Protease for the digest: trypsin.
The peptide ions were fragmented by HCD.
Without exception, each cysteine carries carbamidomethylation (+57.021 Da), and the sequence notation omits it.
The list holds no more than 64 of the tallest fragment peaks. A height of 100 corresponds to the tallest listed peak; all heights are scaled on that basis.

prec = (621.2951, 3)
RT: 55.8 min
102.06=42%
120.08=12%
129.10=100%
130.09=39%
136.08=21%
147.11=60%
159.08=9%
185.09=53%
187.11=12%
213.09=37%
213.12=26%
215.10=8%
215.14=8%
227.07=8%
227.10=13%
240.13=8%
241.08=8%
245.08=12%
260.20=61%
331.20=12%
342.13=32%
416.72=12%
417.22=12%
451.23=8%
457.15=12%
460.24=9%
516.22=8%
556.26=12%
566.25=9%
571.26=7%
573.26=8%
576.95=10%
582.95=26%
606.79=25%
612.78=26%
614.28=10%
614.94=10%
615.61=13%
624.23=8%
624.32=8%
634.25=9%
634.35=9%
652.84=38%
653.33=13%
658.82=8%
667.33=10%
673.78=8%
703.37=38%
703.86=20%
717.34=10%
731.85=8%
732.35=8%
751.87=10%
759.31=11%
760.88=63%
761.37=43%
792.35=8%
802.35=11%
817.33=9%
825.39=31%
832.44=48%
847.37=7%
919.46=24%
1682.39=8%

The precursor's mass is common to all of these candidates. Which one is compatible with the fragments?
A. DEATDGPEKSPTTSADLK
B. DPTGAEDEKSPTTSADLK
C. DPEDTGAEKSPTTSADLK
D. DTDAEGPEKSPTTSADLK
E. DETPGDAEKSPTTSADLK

C

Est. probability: 0.99
Assigned peaks: y1 at 147.11; y2 at 260.20; y6 at 634.35; y8 at 832.44; y8(2+) at 416.72; y9 at 919.46; y9(2+) at 460.24; y12(2+) at 624.32; y13(2+) at 652.84; y14(2+) at 703.37; y15(2+) at 760.88; y16(2+) at 825.39; y17(3+) at 582.95; b2 at 213.09; b3 at 342.13; b4 at 457.15; y1-H2O at 129.10; y1-NH3 at 130.09; y9-H2O(2+) at 451.23; y15-H2O(2+) at 751.87; a2 at 185.09; p-NH3(3+) at 615.61; internal TG at 159.08; internal ED-H2O at 227.07; internal PE at 227.10; internal ED at 245.08; E immonium at 102.06; y8(2+) iso1 at 417.22